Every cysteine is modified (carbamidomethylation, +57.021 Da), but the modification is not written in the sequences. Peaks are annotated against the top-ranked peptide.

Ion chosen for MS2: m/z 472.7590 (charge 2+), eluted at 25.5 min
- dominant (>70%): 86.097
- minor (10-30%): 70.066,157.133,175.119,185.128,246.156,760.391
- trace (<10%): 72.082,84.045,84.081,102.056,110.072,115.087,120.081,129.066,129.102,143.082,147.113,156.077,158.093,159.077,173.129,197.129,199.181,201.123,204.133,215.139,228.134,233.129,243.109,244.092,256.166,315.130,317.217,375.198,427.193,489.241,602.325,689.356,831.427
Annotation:
84.045,immonium E-H2O
86.097,immonium L/I
102.056,immonium E
115.087,int(AA-CO)
143.082,int(AA)
157.133,a2
158.093,y1-NH3
159.077,int(AS)
173.129,int(SL-CO)
175.119,y1
185.128,b2
201.123,int(SL)
228.134,int(LN)
244.092,int(NE)
246.156,y2
256.166,b3
315.130,int(NEA)
375.198,y3
489.241,y4
602.325,y5
689.356,y6
760.391,y7
831.427,y8
Sequences that fit:
1. LAASLNEAR: 99%
Modified residues: none; Calculated mass: 943.5087 Da; Share of listed intensity explained: 77%; Bonds covered: 8 of 8; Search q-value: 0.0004; Protein: Laminin subunit alpha-3 (LAMA3, Q16787); Position in protein: 2111-2119; Species: Homo sapiens; Measured neutral mass: 943.503 Da; Order taken from the database: none

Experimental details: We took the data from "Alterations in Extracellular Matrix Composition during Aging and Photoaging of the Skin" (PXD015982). Taxonomy: Homo sapiens. Conditions of this sample: material: skin, inner arm (sun-protected). The protease used was trypsin. Which instrument? LTQ Orbitrap Velos.